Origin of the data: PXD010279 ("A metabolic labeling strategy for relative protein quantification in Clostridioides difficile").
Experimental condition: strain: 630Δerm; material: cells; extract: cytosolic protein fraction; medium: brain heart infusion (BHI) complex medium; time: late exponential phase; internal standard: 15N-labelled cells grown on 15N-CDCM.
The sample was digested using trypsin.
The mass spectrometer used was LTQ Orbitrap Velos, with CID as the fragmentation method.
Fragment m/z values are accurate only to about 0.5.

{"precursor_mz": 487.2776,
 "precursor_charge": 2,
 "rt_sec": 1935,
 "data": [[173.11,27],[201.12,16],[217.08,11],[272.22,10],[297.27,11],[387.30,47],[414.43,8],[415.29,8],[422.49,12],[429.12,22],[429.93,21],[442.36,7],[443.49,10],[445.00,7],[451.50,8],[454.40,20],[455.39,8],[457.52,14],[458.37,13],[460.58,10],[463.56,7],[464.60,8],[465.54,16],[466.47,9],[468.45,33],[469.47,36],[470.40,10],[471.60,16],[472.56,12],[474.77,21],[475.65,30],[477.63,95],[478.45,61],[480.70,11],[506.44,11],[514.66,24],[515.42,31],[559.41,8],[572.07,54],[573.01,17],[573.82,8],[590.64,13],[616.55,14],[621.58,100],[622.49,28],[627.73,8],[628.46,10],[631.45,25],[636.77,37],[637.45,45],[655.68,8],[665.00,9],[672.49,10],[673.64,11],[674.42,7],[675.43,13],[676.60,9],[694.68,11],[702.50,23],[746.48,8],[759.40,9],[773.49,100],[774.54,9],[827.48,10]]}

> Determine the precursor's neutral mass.
The m/z less the proton mass (1.00728), all multiplied by 2, is 972.541 Da.

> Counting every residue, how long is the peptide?
9 residues in total.

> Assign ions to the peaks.
468.45 is y4, 631.45 is y5 +Y, 702.50 is y6 +A, 773.49 is y7 +A, 387.30 is y7^2, 201.12 is b2 +SI, 272.22 is b3 +A, 506.44 is b5 +AY, 827.48 is b8 +AIH, 414.43 is b8^2, 559.41 is b6-H2O, 672.49 is b7-H2O, 173.11 is a2, 774.54 is y7+i

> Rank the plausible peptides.
SIAAYAIHK
Confidence: 99%